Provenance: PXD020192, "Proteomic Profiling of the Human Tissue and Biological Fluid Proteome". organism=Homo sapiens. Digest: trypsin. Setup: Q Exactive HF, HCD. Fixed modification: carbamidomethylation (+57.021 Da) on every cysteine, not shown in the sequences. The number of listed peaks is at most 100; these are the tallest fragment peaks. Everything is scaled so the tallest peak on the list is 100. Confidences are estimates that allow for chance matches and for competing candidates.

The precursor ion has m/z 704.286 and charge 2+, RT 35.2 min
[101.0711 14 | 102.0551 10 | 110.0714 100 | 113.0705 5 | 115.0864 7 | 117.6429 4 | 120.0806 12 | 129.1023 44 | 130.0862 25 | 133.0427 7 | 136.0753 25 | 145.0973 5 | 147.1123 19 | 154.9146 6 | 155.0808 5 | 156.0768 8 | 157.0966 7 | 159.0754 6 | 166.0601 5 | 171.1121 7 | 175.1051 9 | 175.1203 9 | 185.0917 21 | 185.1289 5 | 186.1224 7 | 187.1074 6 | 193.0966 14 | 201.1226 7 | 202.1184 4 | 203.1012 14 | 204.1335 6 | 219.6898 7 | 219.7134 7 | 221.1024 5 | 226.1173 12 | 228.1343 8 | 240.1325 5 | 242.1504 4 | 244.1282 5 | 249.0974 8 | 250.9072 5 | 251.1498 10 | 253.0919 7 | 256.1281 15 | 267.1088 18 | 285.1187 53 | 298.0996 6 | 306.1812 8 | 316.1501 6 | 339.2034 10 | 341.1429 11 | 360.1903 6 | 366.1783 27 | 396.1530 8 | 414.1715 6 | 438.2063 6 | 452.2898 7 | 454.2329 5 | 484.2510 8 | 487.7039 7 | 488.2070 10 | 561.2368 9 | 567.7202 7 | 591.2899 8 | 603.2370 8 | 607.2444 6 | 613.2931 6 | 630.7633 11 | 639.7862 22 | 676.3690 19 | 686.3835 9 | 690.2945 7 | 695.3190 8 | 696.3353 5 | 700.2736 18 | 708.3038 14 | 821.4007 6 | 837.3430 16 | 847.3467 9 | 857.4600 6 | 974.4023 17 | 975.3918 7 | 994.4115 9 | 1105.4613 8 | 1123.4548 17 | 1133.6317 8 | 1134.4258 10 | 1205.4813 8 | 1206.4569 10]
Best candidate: TTACHEFFEHE - almost certain, 99%
Mods: only the fixed ones
Backbone bonds with an ion: 9 of 10
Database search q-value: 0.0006
From protein: Protein S100-B (S100B, P04271)
Position in protein: 82-92
Organism: Homo sapiens
Neutral mass: 1406.557 Da
Cleavage: one end was not made by the enzyme
Ion assignments: E immonium 102.06 | H immonium 110.07 | F immonium 120.08 | C(cam) immonium 133.04 | a2 175.11 | b2-H2O 185.09 | b2 203.10 | b3-H2O 256.13 | y2-H2O 267.11 | y2 285.12 | int. CH 298.10 | y3-H2O 396.15 | y7²⁺ 487.70 | y4 561.24 | y8²⁺ 567.72 | y9²⁺ 603.24 | b10²⁺ 630.76 | y5-H2O 690.29 | b6 700.27 | y5 708.30 | y6 837.34 | b7 847.35 | y7 974.40 | b8 994.41 | b9-H2O 1105.46 | b9 1123.45 | y8 1134.43 | y9 1205.48